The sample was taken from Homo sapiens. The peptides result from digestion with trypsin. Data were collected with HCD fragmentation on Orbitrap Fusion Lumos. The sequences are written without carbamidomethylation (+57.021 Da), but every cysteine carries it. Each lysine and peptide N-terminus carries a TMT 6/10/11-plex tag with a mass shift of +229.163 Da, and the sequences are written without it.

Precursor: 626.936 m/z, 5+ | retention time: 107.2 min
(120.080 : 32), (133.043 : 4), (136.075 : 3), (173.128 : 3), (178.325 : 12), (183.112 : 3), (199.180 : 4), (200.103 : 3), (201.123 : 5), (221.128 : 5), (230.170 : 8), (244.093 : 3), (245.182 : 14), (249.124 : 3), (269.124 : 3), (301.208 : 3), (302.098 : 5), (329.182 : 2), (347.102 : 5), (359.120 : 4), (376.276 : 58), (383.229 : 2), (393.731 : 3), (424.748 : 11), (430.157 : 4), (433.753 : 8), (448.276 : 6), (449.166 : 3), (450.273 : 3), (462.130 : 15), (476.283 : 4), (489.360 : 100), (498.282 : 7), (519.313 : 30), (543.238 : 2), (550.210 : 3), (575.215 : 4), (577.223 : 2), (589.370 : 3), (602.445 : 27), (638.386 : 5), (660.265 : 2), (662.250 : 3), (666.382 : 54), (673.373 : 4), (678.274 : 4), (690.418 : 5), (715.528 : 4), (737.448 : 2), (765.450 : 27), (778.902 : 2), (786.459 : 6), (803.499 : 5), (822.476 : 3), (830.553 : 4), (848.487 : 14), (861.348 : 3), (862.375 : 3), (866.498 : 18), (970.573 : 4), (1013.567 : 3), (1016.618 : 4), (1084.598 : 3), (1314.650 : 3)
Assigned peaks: 120.080 (imm F) | 133.043 (imm C(cam)) | 173.128 (internal-VT-CO) | 183.112 (internal-VT-H2O) | 200.103 (internal-AQ) | 201.123 (internal-VT) | 221.128 (internal-TF-CO) | 230.170 (tag ion) | 244.093 (internal-DQ) | 245.182 (y2^2+) | 249.124 (internal-TF) | 301.208 (b1) | 302.098 (internal-ADD) | 329.182 (internal-QSL) | 347.102 (internal-CGE) | 359.120 (internal-DDQ) | 376.276 (y1) | 430.157 (internal-ADDQ) | 448.276 (b2) | 449.166 (internal-FADD) | 462.130 (internal-CGED) | 489.360 (y2) | 519.313 (b3) | 602.445 (y3) | 638.386 (a4) | 666.382 (b4) | 715.528 (y4) | 765.450 (b5) | 830.553 (y5) | 848.487 (b6-H2O) | 866.498 (b6) | 1013.567 (b7) | 1016.618 (y7) | 1084.598 (b8) | 1314.650 (b10)
Call: AFAFVTFADDQIAQSLCGEDLIIK (99%)
Theoretical neutral mass: 3129.6462 Da | Cleavages seen: 15 of 23 | Protein: TAR DNA-binding protein 43 (TARDBP, Q13148) | Measured neutral mass: 3129.644 Da